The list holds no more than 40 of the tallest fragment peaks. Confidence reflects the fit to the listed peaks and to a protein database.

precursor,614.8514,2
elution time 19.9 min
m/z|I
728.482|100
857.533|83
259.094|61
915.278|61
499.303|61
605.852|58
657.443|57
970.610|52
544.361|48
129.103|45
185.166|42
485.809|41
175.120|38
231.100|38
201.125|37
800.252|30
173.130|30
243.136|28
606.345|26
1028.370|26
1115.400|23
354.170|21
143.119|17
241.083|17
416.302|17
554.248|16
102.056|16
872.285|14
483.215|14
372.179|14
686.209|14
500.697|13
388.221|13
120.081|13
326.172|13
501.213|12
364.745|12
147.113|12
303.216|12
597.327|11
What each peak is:
175.12,y1
303.22,y2
416.30,y3
544.36,y4
657.44,y5
728.48,y6
364.75,y6^2
857.53,y7
970.61,y8
485.81,y8^2
259.09,b2
372.18,b3
241.08,b2-H2O
354.17,b3-H2O
483.22,b4-H2O
554.25,b5-H2O
102.06,a1
231.10,a2
605.85,prec-H2O^2
606.35,prec-NH3^2
243.14,int(EL)
First choice: EELEALQLKR
Probability: 99%
Mods: none | Formula: C53H93N15O18 | Intensity explained: 61% | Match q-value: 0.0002 | Protein: Phenylacetate-coenzyme A ligase (C3Y92_11740, A0A4P6HLJ0) | Precursor neutral mass: 1227.688 Da

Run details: Recorded for this sample: material: cells; genotype: wild type; treatment: electron donor: ethanol; dose: 20 mM; medium: sulfate basal medium with cobalt and vitamin B12; time: mid-exponential phase. Proteolysis: trypsin. Instrument used: Orbitrap Exploris 480. Fragmentation used: HCD.